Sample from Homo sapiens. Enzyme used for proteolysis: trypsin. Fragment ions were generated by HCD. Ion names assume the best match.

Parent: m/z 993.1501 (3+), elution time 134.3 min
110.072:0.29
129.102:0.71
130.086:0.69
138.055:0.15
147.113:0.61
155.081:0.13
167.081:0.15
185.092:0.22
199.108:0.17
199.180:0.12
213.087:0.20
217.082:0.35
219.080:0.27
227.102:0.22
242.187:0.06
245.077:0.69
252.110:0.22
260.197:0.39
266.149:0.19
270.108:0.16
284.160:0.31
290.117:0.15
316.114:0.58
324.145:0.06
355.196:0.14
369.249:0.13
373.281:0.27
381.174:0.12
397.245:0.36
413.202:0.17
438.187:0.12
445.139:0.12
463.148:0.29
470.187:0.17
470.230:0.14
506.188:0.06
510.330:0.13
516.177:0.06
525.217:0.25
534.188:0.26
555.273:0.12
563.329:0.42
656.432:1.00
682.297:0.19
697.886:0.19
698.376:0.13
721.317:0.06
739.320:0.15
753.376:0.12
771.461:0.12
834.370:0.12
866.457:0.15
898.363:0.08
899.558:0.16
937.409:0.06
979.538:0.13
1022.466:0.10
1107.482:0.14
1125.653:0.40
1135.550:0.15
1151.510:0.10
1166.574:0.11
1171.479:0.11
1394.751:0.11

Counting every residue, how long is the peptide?
Length: 28 residues.

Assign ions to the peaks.
110.07: immonium H
129.10: y(1)-H2O
130.09: y(1)-NH3
147.11: y(1)
155.08: int. GP
167.08: int. SP-H2O
185.09: int. SP
199.11: int. PE-CO
213.09: int. PD
217.08: a(2)
219.08: int. AM(ox)
227.10: int. PE
242.19: y(2)-H2O
245.08: b(2)
252.11: int. GGH
260.20: y(2)
266.15: int. PSV-H2O
270.11: int. DGP
284.16: int. PSV
290.12: int. AM(ox)A
316.11: b(3)
324.15: int. HW
355.20: int. PEK
373.28: y(3)
397.25: int. PSVL
413.20: int. PSLD
438.19: int. GGHW
445.14: b(4)-H2O
463.15: b(4)
470.19: b(5)-CH4SO
506.19: a(5)
510.33: int. PSVLI
516.18: b(5)-H2O
534.19: b(5)
563.33: y(10)^2
656.43: y(6)
697.89: y(13)^2
771.46: y(7)
834.37: b(9)-CH4SO
898.36: b(9)
899.56: y(8)
1107.48: b(11)-CH4SO
1125.65: y(10)
1171.48: b(11)
1394.75: y(13)

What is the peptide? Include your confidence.
DEAM(ox)AIGGHWSPSLDGPDPEKDPSVLIK
P(correct): 0.99
Alternatives: nothing close

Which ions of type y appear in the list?
y1, y2, y3, y6, y7, y8, y10 and y13.

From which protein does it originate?
Cell division cycle and apoptosis regulator protein 1 (CCAR1, Q8IX12), residues 495 to 522.

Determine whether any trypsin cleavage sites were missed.
The missed-cleavage count is 1, with no cut after K21.